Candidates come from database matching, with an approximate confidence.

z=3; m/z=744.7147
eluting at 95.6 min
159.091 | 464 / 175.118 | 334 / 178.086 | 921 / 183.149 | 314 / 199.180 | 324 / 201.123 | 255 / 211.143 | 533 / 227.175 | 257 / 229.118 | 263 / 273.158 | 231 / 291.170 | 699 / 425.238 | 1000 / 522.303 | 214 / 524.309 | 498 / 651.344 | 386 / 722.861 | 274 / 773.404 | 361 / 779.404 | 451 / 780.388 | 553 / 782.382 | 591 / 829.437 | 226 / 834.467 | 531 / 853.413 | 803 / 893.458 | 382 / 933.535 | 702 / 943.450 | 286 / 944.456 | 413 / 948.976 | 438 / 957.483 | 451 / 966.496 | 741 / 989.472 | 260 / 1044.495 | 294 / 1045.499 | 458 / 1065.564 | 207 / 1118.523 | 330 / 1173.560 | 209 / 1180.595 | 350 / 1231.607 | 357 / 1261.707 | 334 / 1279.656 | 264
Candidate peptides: {"(ac)-YLQEVINVLETDGHFREK": "30%", "other": "70%"}
Fragment ions:
159.091 | 464 <?> / 175.118 | 334 <?> / 178.086 | 921 <a1> / 183.149 | 314 <?> / 199.180 | 324 <?> / 201.123 | 255 <?> / 211.143 | 533 <?> / 227.175 | 257 <?> / 229.118 | 263 <?> / 273.158 | 231 <?> / 291.170 | 699 <a2> / 425.238 | 1000 <?> / 522.303 | 214 <?> / 524.309 | 498 <?> / 651.344 | 386 <?> / 722.861 | 274 <y12²⁺> / 773.404 | 361 <y6> / 779.404 | 451 <y13²⁺> / 780.388 | 553 <?> / 782.382 | 591 <?> / 829.437 | 226 <?> / 834.467 | 531 <?> / 853.413 | 803 <?> / 893.458 | 382 <y15²⁺> / 933.535 | 702 <?> / 943.450 | 286 <?> / 944.456 | 413 <?> / 948.976 | 438 <y16-NH3²⁺> / 957.483 | 451 <y16²⁺> / 966.496 | 741 <?> / 989.472 | 260 <y8> / 1044.495 | 294 <?> / 1045.499 | 458 <?> / 1065.564 | 207 <?> / 1118.523 | 330 <y9> / 1173.560 | 209 <?> / 1180.595 | 350 <?> / 1231.607 | 357 <y10> / 1261.707 | 334 <?> / 1279.656 | 264 <?>

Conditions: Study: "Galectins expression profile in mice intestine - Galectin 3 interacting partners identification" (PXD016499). The sample comes from Mus musculus. Experimental condition: strain: C57BL/6; material: jejunum enterocytes. Digestion was done with trypsin. Ion dissociation was performed by HCD.